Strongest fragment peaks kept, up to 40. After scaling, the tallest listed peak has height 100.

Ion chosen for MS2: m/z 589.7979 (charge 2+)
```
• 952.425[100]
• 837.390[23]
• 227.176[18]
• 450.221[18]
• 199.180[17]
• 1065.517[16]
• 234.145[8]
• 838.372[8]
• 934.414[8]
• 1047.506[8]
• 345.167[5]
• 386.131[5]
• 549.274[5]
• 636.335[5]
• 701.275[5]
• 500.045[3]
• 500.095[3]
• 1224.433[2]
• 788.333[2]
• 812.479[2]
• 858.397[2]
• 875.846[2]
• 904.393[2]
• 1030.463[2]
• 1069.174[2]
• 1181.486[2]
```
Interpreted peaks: {"y9": 952.43, "y8": 837.39, "b2": 227.18, "y4": 450.22, "a2": 199.18, "y10": 1065.52, "y2": 234.15, "y9-H2O": 934.41, "y10-H2O": 1047.51}
Interpretation: ILDSNSVSESK (confident)
Modified residues: none
Formula: C48H83N13O21
Theoretical neutral mass: 1177.5826 Da
Share of listed intensity explained: 79%
Source protein: Uncharacterized protein LOC101513425 (LOC101513425, A0A3Q7YGI5)
Position in protein: 31-41
Order not fixed by the main ion series: S4-V7, S8-E9, S10-K11

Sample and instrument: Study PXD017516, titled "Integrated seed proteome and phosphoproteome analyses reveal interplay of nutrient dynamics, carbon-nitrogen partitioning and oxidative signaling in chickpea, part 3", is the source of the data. Species of origin: Cicer arietinum. Sample details: material: seed; extract: TiO2 phosphopeptide enrichment. The proteins had been digested by trypsin. Measurements were performed with TripleTOF 6600 as the instrument.